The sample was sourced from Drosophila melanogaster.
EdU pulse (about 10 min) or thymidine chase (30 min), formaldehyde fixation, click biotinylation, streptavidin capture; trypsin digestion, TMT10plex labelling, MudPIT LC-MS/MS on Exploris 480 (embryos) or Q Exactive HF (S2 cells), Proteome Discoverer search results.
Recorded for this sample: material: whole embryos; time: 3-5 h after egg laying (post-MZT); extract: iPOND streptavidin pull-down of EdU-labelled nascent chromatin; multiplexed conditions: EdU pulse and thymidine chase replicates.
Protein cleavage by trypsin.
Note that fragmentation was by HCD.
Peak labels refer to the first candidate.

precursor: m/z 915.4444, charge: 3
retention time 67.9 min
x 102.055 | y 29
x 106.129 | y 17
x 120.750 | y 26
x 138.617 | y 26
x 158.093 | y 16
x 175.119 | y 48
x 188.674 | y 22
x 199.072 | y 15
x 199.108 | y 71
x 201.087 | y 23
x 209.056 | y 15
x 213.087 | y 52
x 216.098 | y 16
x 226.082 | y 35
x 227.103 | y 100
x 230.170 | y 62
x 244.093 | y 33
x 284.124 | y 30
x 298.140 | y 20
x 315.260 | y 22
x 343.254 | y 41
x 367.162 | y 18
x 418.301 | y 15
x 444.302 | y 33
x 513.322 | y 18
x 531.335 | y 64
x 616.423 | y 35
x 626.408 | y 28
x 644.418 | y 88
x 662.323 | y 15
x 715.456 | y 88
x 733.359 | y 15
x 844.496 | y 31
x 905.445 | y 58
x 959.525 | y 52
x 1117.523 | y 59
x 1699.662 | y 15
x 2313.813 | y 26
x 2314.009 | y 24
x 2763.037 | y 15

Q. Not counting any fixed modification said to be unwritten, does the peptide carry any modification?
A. Reportable modification: yes; a TMT 6/10/11-plex tag on the N-terminus.

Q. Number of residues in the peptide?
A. The peptide is 24 residues long.

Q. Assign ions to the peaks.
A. 175.119 y1 +R | 662.323 y6 | 733.359 y7 +A | 905.445 y9 +AT | 1117.523 y11 +PD | 343.254 b1 +(tmt)-L | 444.302 b2 +T | 531.335 b3 +S | 644.418 b4 +L | 715.456 b5 +A | 844.496 b6 +E | 959.525 b7 +D | 158.093 y1-NH3 | 513.322 b3-H2O | 626.408 b4-H2O | 315.260 a1 | 616.423 a4 | 199.108 int EP-CO | 201.087 int AE | 213.087 int PD | 216.098 int NT | 227.103 int EP | 244.093 int DQ | 284.124 int APD | 298.140 int PEA | 102.055 E immonium | 230.170 tag ion

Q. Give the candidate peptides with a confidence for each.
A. (tmt)-LTSLAEDQNEPEAPDATANNTSAR
Certainty: 0.99

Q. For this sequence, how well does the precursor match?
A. Error +0.5 ppm vs. calculated m/z 915.4439.